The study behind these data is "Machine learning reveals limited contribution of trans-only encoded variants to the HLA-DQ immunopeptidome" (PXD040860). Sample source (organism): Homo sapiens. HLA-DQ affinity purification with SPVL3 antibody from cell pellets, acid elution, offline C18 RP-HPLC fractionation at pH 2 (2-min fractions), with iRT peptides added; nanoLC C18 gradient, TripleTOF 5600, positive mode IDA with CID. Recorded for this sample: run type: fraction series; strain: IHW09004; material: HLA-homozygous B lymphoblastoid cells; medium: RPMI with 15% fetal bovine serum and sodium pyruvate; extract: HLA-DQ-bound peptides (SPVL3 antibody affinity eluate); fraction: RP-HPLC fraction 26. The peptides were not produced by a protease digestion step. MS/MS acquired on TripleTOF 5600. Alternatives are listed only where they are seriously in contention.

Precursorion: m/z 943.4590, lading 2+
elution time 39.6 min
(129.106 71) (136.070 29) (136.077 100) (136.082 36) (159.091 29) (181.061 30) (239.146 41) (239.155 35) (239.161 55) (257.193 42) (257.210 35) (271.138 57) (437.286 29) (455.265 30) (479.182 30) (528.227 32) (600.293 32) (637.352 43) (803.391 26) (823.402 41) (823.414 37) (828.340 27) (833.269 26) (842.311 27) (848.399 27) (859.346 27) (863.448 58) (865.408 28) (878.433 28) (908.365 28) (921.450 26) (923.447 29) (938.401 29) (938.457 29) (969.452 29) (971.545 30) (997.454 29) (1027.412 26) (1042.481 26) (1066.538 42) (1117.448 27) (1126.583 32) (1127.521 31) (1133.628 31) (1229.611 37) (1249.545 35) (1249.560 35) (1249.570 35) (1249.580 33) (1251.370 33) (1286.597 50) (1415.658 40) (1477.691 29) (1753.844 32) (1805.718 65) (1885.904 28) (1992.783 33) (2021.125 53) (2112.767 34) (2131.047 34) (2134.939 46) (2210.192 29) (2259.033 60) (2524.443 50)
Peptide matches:
1. [Gln->pyro-Glu]-QLFVEGYKDADYWLR | 99%
PTMs: cyclisation to pyroglutamate on the N-terminus; Chemical formula: C90H124N20O25; Precursor error: -0.6 ppm; Explained intensity: 24%; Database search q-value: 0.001; Source protein: Phosphatidylinositol 4-kinase type 2-alpha (PI4K2A, Q9BTU6); Location: 261-275
Matched peaks: 637.352 -> y4, 823.414 -> y6, 938.457 -> y7, 1066.538 -> y8, 1229.611 -> y9, 1286.597 -> y10, 1415.658 -> y11, 600.293 -> b5, 1249.570 -> b11, 921.450 -> y7-NH3, 803.391 -> b7-NH3, 1885.904 -> parent, 136.077 -> imm. Y, 159.091 -> imm. W